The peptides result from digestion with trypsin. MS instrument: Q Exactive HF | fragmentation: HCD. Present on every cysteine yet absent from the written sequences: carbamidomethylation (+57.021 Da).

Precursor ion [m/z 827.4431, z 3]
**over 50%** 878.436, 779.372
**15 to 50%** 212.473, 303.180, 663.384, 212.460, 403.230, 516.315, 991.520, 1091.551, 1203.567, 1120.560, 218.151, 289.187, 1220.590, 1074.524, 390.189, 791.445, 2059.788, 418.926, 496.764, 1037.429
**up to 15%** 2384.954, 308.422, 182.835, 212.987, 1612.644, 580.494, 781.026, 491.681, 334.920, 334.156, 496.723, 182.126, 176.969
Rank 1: VRLGEHNIEVLEGNEQFINAAK
How sure: 0.90
Other contenders: nothing close
Explained intensity: 31%; Bond coverage: 8 of 21; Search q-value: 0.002; Residues whose order the peaks leave open: V1-L11, G13-E15, A21-K22
Explained peaks: 218.151 [y2], 289.187 [y3], 403.230 [y4], 516.315 [y5], 663.384 [y6], 791.445 [y7], 1074.524 [y10-NH3], 1091.551 [y10], 1203.567 [y11-NH3], 1220.590 [y11]